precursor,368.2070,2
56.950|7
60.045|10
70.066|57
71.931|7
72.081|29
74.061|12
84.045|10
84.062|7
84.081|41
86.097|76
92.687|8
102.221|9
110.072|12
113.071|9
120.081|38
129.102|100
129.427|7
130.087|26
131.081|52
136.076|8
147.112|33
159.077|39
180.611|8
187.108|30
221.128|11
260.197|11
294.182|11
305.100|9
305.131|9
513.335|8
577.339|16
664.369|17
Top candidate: ASGM(+15.99)LLK (firm, 98%)
Elemental formula: C31H58N8O10S | Mass error: -0.3 ppm | Bonds covered: 4 of 6 | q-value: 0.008 | Source protein: Phosphoglycerate kinase (PSYICH_LOCUS11783, A0A9P0D9P9)
Peak assignments: 147.112 -> y1, 260.197 -> y2, 577.339 -> y5, 664.369 -> y6, 159.077 -> b2, 129.102 -> y1-H2O, 130.087 -> y1-NH3, 131.081 -> a2, 60.045 -> imm S, 84.081 -> imm K-NH3, 86.097 -> imm L/I

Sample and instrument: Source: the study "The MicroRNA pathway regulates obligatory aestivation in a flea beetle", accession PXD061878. The sample comes from Psylliodes chrysocephalus. Proteolysis was carried out with trypsin. Recorded with HCD fragmentation (instrument: Q Exactive).